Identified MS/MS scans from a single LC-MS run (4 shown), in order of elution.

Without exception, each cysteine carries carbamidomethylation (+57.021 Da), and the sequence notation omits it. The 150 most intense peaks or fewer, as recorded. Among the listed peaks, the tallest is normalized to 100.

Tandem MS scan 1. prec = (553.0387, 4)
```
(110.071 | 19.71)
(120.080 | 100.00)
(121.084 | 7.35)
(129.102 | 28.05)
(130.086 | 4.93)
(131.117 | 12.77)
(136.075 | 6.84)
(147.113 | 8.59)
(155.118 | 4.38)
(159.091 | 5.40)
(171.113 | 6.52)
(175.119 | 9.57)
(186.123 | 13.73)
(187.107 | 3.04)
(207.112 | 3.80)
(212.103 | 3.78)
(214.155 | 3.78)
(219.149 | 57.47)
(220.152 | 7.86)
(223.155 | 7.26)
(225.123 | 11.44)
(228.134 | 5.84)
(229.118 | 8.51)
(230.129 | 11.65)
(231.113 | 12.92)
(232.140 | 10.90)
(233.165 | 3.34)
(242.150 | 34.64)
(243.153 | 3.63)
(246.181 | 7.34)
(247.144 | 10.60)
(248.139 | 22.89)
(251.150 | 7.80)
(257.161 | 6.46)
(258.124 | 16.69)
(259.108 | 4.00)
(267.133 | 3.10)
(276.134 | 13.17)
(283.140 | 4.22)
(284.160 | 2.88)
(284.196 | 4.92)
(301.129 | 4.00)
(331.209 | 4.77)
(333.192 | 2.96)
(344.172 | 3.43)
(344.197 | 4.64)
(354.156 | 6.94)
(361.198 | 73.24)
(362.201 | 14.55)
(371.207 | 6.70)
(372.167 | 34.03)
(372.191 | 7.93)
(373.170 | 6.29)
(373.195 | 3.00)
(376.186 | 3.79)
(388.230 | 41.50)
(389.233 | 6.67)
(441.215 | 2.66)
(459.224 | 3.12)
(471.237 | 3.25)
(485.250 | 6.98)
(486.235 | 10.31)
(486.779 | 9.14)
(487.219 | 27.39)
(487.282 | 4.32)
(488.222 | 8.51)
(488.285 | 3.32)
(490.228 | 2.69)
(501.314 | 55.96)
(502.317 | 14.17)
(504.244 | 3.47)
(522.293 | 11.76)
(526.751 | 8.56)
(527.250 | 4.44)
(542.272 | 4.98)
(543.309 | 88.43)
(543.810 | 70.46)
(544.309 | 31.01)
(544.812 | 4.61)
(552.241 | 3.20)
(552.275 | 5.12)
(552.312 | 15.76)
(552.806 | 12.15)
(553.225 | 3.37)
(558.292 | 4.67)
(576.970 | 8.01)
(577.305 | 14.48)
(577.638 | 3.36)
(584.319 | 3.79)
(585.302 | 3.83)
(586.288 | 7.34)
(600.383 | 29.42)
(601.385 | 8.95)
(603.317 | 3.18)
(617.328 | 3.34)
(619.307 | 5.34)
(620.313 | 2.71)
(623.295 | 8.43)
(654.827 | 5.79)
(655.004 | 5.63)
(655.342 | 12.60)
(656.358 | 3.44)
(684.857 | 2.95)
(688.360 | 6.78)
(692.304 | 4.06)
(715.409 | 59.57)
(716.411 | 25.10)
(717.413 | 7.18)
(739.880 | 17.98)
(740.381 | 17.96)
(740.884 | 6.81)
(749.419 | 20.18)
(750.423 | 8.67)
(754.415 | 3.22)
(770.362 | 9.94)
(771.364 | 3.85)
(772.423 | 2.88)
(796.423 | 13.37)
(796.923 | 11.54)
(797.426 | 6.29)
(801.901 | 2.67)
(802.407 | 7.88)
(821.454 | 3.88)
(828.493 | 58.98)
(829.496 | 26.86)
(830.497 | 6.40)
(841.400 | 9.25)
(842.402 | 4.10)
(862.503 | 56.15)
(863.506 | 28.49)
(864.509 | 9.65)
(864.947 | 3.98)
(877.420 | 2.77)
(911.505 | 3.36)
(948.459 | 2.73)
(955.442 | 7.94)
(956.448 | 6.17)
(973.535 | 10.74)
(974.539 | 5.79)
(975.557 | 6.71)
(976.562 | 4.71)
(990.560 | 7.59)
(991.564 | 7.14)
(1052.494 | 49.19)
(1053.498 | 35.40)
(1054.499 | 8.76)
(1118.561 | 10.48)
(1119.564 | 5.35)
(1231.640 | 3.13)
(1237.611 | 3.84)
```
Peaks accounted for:
175.119 → y(1)
361.198 → y(2)
623.295 → y(4)
770.362 → y(5)
841.400 → y(6)
955.442 → y(7)
1052.494 → y(8)
526.751 → y(8)^2
1237.611 → y(10)
619.307 → y(10)^2
654.827 → y(11)^2
739.880 → y(13)^2
796.423 → y(14)^2
864.947 → y(15)^2
576.970 → y(15)^3
655.004 → y(17)^3
247.144 → b(2)
344.172 → y(2)-NH3
219.149 → a(2)
242.150 → int. GLA
257.161 → int. AGK
283.140 → int. PNA
284.196 → int. LGL
372.167 → int. AYH
471.237 → int. VAYH
485.250 → int. AYHL
692.304 → int. PNAFFD
110.071 → imm(H)
120.080 → imm(F)
136.075 → imm(Y)
159.091 → imm(W)
121.084 → imm(F) iso1
220.152 → a(2) iso1
243.153 → int. GLA iso1
362.201 → y(2) iso1
373.170 → int. AYH iso1
527.250 → y(8)^2 iso1
577.305 → y(15)^3 iso1
577.638 → y(15)^3 iso2
655.342 → y(17)^3 iso1
740.381 → y(13)^2 iso1
740.884 → y(13)^2 iso2
771.364 → y(5) iso1
796.923 → y(14)^2 iso1
797.426 → y(14)^2 iso2
842.402 → y(6) iso1
956.448 → y(7) iso1
1053.498 → y(8) iso1
1054.499 → y(8) iso2
Assignment: FVAYHLGLAGKPNAFFDWR
Match confidence: confident
Mods: none; Elemental formula: C108H149N27O24; Matched intensity: 37%; Neutral mass: 2208.126 Da; Order not fixed by the main ion series: F1-V2, A3-Y4, G7-L8, G10-K11, F16-D17
Looks chimeric with: QFIDVLGVGR (2+, m/z 552.31): y(2) 232.140, b(2) 276.134, y(3) 331.209, y(4) 388.230, y(5) 501.314, b(4) 504.244, y(6) 600.383, b(5) 603.317, y(7) 715.409, y(8) 828.493, y(9) 975.557

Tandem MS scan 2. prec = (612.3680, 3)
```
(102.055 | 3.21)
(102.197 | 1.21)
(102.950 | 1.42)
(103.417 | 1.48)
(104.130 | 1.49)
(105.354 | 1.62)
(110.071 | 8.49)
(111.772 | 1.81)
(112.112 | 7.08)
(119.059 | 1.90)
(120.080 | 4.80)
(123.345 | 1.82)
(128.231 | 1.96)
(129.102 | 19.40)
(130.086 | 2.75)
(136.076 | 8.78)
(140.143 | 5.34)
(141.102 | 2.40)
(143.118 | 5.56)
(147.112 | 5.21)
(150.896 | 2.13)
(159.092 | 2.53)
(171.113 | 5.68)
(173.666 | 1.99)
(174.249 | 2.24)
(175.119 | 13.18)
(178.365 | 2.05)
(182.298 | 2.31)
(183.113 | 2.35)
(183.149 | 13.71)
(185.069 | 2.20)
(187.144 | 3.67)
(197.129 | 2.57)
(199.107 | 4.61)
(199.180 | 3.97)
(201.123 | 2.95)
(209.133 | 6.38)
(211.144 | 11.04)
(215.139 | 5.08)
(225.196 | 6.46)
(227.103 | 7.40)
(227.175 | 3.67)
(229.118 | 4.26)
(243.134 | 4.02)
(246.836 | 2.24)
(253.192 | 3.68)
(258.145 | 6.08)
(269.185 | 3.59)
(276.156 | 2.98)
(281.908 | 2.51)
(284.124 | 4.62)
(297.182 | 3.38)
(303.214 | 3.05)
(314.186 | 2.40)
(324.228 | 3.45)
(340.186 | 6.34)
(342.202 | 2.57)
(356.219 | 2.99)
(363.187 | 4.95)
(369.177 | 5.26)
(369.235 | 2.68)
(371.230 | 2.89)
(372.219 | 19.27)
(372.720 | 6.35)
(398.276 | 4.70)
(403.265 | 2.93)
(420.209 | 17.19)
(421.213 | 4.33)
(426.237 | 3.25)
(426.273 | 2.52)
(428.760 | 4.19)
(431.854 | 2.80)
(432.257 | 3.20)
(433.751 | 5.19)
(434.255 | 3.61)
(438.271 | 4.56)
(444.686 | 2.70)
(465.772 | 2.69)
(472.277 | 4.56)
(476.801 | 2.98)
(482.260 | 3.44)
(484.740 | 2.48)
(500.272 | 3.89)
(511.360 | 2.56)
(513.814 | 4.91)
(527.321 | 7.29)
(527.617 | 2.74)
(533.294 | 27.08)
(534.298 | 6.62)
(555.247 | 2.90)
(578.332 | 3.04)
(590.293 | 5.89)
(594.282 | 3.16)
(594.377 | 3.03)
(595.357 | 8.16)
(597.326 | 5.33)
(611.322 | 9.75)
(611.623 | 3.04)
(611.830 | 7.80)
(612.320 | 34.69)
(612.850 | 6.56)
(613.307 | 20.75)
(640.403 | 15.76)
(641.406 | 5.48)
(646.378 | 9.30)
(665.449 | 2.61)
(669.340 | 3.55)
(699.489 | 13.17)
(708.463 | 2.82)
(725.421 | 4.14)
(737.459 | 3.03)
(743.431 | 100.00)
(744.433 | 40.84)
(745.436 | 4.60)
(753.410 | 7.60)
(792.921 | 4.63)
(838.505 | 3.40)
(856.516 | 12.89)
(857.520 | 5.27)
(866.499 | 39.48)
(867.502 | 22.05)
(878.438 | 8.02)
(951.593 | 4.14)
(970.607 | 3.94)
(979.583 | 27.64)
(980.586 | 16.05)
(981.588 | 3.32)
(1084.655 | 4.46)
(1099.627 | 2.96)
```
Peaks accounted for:
147.112 → y(1)
276.156 → y(2)
363.187 → y(3)
420.209 → y(4)
533.294 → y(5)
646.378 → y(6)
743.431 → y(7)
372.219 → y(7)^2
856.516 → y(8)
428.760 → y(8)^2
171.113 → b(2)
398.276 → b(4)
527.321 → b(5)
640.403 → b(6)
737.459 → b(7)
369.235 → b(7)^2
866.499 → b(8)
433.751 → b(8)^2
979.583 → b(9)
595.357 → b(11)^2
129.102 → y(1)-H2O
130.086 → y(1)-NH3
258.145 → y(2)-H2O
725.421 → y(7)-H2O
838.505 → y(8)-H2O
951.593 → y(9)-H2O
141.102 → b(3)-H2O^2
143.118 → a(2)
183.149 → int. LP-CO
199.107 → int. PE-CO
199.180 → int. IL-CO
201.123 → int. VE-CO
211.144 → int. LP
215.139 → int. EL-CO
227.103 → int. PE
227.175 → int. IL
229.118 → int. VE
243.134 → int. EL
324.228 → int. ILP
340.186 → int. ELP
342.202 → int. VEL
356.219 → int. EIL
371.230 → int. ILGS
597.326 → int. PILGSE
102.055 → imm(E)
372.720 → y(7)^2 iso1
421.213 → y(4) iso1
434.255 → b(8)^2 iso1
534.298 → y(5) iso1
641.406 → b(6) iso1
744.433 → y(7) iso1
745.436 → y(7) iso2
857.520 → y(8) iso1
867.502 → b(8) iso1
980.586 → b(9) iso1
981.588 → b(9) iso2
Assignment: IGKVELPEILPILGSEK
Match confidence: confident
Mods: none; Elemental formula: C85H147N19O25; Matched intensity: 63%; Neutral mass: 1834.082 Da; Order not fixed by the main ion series: I1-G2, K3-V4

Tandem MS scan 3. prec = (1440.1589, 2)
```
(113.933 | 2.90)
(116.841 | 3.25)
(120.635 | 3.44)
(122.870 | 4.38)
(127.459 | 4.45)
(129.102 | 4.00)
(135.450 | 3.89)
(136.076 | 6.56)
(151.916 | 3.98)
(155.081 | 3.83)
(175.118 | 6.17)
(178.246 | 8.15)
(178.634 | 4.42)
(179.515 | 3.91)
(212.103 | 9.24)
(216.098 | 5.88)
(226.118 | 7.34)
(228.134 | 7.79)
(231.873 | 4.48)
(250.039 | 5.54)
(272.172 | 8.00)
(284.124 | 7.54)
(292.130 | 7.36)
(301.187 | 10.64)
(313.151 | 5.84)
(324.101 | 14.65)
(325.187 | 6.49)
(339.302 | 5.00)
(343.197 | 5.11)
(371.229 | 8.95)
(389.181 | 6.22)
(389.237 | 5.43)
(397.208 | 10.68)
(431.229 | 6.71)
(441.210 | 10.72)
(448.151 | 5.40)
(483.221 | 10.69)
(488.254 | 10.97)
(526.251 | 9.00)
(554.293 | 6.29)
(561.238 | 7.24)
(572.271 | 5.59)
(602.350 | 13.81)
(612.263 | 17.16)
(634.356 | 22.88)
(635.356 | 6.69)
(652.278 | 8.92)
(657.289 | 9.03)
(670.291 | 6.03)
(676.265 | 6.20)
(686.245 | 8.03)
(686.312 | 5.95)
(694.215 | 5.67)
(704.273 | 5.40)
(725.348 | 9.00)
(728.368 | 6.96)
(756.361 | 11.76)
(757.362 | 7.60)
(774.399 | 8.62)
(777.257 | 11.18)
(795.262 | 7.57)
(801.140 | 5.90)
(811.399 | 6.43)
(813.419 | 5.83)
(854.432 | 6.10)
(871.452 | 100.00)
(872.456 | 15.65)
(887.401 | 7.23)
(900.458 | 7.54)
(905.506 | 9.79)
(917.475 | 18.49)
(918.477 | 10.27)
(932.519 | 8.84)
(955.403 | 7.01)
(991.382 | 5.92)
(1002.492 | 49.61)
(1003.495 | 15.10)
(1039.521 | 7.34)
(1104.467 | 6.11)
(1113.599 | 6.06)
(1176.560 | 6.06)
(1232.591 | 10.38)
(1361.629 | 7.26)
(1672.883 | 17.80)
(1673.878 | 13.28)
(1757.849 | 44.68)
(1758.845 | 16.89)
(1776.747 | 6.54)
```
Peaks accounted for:
389.237 → y(3)
602.350 → y(5)
774.399 → y(7)
871.452 → y(8)
1002.492 → y(9)
1232.591 → y(11)
1361.629 → y(12)
1757.849 → y(16)
795.262 → b(7)
129.102 → y(1)-H2O
371.229 → y(3)-H2O
854.432 → y(8)-NH3
777.257 → b(7)-H2O
991.382 → b(9)-H2O
1104.467 → b(10)-H2O
284.124 → int. PEG
397.208 → int. LPEG
448.151 → int. CTGE
483.221 → int. PGDNV
526.251 → int. PEGIE
612.263 → int. PGDNVE
657.289 → int. PEGIEM
872.456 → y(8) iso1
1003.495 → y(9) iso1
1758.845 → y(16) iso1
Assignment: TMDCTGEITLPEGIEMVMPGDNVEIK
Match confidence: probable
Mods: only the fixed ones; Elemental formula: C120H199N29O44S4; Matched intensity: 46%; Neutral mass: 2878.303 Da; Order not fixed by the main ion series: T1-E7, I8-L10, P11-I14, M16-V17, G20-D21, N22-V23, E24-K26
Looks chimeric with: VPM(ox)DIDTIVGTYDVVMPVPGAVYEPGK (2+, m/z 1439.72): y(3) 301.187, b(5) 572.271, y(9) 917.475, y(11) 1113.599

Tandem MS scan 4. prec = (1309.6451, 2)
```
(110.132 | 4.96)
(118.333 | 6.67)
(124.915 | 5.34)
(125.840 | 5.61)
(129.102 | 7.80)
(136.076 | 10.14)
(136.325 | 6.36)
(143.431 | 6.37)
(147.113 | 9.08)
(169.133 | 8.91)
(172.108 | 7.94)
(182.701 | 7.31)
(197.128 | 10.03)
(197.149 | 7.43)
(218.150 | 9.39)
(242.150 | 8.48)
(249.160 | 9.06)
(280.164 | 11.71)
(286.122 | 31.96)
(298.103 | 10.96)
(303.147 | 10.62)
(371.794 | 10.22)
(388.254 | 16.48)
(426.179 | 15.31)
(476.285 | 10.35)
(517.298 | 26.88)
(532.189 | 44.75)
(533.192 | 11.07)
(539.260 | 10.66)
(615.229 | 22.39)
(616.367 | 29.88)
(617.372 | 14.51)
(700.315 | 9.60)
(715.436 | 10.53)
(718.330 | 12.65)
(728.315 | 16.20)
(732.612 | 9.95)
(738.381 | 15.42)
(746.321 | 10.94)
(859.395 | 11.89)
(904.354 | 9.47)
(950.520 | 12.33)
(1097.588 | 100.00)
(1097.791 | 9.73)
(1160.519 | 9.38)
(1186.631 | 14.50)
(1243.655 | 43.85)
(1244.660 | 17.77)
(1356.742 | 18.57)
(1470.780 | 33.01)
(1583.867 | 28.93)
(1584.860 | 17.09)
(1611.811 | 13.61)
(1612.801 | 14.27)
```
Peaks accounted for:
147.113 → y(1)
218.150 → y(2)
388.254 → y(4)
517.298 → y(5)
616.367 → y(6)
715.436 → y(7)
1186.631 → y(11)
1243.655 → y(12)
1356.742 → y(13)
1470.780 → y(14)
1583.867 → y(15)
129.102 → y(1)-H2O
426.179 → b(5)-H2O
242.150 → int. GLA
286.122 → int. MPG
532.189 → int. PGMMD
533.192 → int. PGMMD iso1
617.372 → y(6) iso1
1244.660 → y(12) iso1
1584.860 → y(15) iso1
Assignment: ASMPGMMDTILNLGLNDEVVEGLAK
Match confidence: probable
Mods: none; Elemental formula: C111H188N28O38S3; Matched intensity: 48%; Neutral mass: 2617.276 Da; Order not fixed by the main ion series: A1-I10, L15-E18, G22-L23

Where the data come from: The material is from Prevotella intermedia ATCC 25611 = DSM 20706. Experimental condition: strain: ATCC 25611; medium: brain-heart infusion and tryptic soy broth with hemin, vitamin K and cysteine; time: 24 h growth. The peptides result from digestion with trypsin. The mass spectrometer was Orbitrap Fusion Lumos.